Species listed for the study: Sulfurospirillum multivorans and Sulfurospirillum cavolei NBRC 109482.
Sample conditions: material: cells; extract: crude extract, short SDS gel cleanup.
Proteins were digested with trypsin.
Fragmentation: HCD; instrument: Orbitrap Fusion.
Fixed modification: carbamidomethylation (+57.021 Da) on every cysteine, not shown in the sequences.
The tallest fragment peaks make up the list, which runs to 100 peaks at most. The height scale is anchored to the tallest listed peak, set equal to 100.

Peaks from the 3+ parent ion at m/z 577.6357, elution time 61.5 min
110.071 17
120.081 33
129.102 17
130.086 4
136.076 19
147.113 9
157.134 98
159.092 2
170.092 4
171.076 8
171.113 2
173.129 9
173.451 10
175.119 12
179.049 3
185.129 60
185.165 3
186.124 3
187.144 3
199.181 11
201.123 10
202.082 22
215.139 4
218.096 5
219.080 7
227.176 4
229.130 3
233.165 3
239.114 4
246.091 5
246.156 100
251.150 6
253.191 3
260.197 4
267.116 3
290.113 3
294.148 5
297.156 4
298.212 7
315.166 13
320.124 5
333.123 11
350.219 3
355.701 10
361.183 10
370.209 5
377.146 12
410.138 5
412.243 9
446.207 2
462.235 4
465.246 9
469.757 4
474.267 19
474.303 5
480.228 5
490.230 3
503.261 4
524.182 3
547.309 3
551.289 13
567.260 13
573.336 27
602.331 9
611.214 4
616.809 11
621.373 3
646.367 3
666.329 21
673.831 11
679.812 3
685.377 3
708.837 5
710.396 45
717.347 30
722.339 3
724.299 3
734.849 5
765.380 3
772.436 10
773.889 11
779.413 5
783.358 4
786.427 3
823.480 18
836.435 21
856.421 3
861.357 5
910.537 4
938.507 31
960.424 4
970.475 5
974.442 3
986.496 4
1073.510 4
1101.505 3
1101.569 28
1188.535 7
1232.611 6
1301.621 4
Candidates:
1. ALLSNMYDIHVIDAR (0.99)
Mods: none
Formula: C76H123N21O23S
Precursor neutral mass: 1729.885 Da
Ions assigned: 246.156 is y2, 157.134 is a2, 185.129 is b2, 710.396 is y6, 938.507 is y8, 717.347 is y12++, 1101.569 is y9, 573.336 is y5, 202.082 is SN internal, 474.267 is y4, 136.076 is imm Y, 823.480 is y7, 110.071 is imm H, 315.166 is LSN internal, 551.289 is y9++, 175.119 is y1, 773.889 is y13++, 333.123 is SNM internal, 616.809 is y10++, 199.181 is LL-CO internal, 673.831 is y11++, 201.123 is LS internal, 361.183 is y3, 355.701 is y6++, 412.243 is y7++, 173.129 is LS-CO internal, 465.246 is DIHV internal, 298.212 is b3, 1232.611 is y10, 251.150 is IH internal, 218.096 is NM-CO internal, 246.091 is NM internal, 410.138 is MYD internal, 708.837 is y12-NH3++, 469.757 is y8++, 227.176 is LL internal, 297.156 is LSN-H2O internal, 524.182 is NMYD internal, 350.219 is IHV internal, 765.380 is y13-NH3++, 229.130 is y2-NH3, 446.207 is LSNM internal